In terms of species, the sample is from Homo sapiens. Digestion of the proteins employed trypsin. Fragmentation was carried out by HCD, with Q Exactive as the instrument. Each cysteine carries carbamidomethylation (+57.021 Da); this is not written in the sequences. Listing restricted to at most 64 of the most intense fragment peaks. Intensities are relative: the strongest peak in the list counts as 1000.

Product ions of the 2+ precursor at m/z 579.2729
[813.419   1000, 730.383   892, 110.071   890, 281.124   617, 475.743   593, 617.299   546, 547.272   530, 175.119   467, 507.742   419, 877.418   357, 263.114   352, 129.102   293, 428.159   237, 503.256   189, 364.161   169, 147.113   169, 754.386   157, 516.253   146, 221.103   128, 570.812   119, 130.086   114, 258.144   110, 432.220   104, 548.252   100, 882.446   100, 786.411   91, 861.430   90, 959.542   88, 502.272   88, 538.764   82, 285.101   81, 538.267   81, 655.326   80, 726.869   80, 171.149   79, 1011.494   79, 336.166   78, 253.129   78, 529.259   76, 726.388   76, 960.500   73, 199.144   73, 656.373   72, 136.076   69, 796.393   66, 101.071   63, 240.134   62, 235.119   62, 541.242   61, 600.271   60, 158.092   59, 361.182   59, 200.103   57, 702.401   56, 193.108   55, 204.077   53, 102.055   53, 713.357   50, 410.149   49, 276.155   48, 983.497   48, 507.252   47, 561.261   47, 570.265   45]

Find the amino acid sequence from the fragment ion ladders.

Precursor m/z 579.2729, charge 2+, neutral mass 1156.531 Da.

In the y series, reading runs from the C-terminus and begins at water plus a proton (19.018):
y1 175.119: +156.101 = R
y ion 361.182: +186.063 = a gap consistent with W, or A + D, or E + G
y ion 432.220: +71.038 = A
y ion 503.256: +71.036 = A
y ion 617.299: +114.043 = N
y ion 730.383: +113.084 = L/I
y ion 877.418: +147.035 = M(+15.99)
From the last y ion to the whole peptide (MH+): 280.12 = an open gap

The b ions, taken from the N-terminus, build up from a proton (1.007):
b ion 281.124: +280.117 = an open gap
b ion 428.159: +147.035 = M(+15.99)
b ion 541.242: +113.083 = L/I

So far the sequence reads [280.117]M(+15.99)LNAA[186.063]R, with masses in place of the unread parts. Each L may be isoleucine.

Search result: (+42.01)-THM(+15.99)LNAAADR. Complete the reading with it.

(+42.01)-TH weighs 280.117, for the gap of 280.117.
AD weighs 186.064, for the gap of 186.063.
The whole peptide comes to 1156.530 Da, against 1156.531 measured.

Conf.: 99%
What each peak is:
m/z 110.071: imm H
m/z 158.092: y1-NH3
m/z 175.119: y1
m/z 253.129: a2
m/z 263.114: b2-H2O
m/z 281.124: b2
m/z 285.101: internal HM(+15.99)
m/z 361.182: y3
m/z 364.161: b3-CH4SO
m/z 410.149: b3-H2O
m/z 428.159: b3
m/z 432.220: y4
m/z 475.743: y9-CH4SO++
m/z 503.256: y5
m/z 507.742: y9++
m/z 541.242: b4
m/z 547.272: p-CH4SO++
m/z 570.265: p-H2O++
m/z 600.271: y6-NH3
m/z 617.299: y6
m/z 713.357: y7-NH3
m/z 730.383: y7
m/z 813.419: y8-CH4SO
m/z 877.418: y8